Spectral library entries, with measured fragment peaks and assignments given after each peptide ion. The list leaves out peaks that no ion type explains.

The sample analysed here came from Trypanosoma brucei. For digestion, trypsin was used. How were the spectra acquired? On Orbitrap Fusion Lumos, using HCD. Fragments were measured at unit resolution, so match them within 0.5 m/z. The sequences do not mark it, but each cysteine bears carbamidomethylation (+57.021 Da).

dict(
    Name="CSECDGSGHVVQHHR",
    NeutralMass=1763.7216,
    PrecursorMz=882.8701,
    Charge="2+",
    productMz=[175.11,248.12,312.20,359.12,377.18,449.25,557.51,577.35,652.26,676.42,677.43,695.10,750.53,759.59,775.51,776.49,803.08,874.19,912.59,962.38,969.58,970.61,990.38,1056.58,1089.42,1090.42,1113.66,1114.64,1188.54,1228.66,1229.67,1316.62,1388.72,1453.64,1590.73,1591.74],
    i=[39.7,10.0,42.3,11.9,11.6,37.7,36.4,45.3,17.5,51.2,13.9,28.3,11.1,20.1,28.0,10.3,14.9,100.0,18.6,11.6,24.7,10.5,26.4,12.7,24.0,10.7,52.6,24.8,19.3,15.9,9.2,17.3,11.3,11.8,12.8,9.5],
    ann=["y1+","b2+","y2+","b3-H2O+","b3+","y3+","y10++","y4+","b5+","y5+","y5+ M+1","y12++","y13-H2O++","y13++","y6+","y6+ M+1","y14++","prec-H2O++","y7+","a9+","y8+","y8+ M+1","b9+","y9+","b10+","b10+ M+1","y10+","y10+ M+1","b11+","y11+","y11+ M+1","b12+","y12+","b13+","b14+","b14+ M+1"]
)
Chance of being right: 0.99

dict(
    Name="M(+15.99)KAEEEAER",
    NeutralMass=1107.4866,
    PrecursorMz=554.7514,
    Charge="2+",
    productMz=[175.08,259.06,276.17,347.21,375.22,476.23,481.45,504.26,633.34,634.31,744.36,762.39,763.34,833.41,834.39,961.52,962.52],
    i=[14.7,4.2,19.5,11.3,9.6,3.8,15.7,11.5,21.3,5.3,4.3,45.2,15.6,100.0,40.2,10.2,4.3],
    ann=["y1+","b2-NH3+","b2+","b3+","y3+","b4+","y8++","y4+","y5+","y5+ M+1","y6-H2O+","y6+","y6+ M+1","y7+","y7+ M+1","y8+","y8+ M+1"]
)
Chance of being right: 0.99

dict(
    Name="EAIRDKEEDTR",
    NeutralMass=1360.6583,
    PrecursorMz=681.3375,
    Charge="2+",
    productMz=[175.09,276.23,520.35,585.26,616.74,648.95,672.20,1086.60,1087.61],
    i=[15.7,100.0,7.8,11.0,7.4,35.5,27.7,76.9,40.9],
    ann=["y1+","y2+","y4+","b5+","y10++","y5+","prec-H2O++","b9+","b9+ M+1"]
)
Chance of being right: 0.99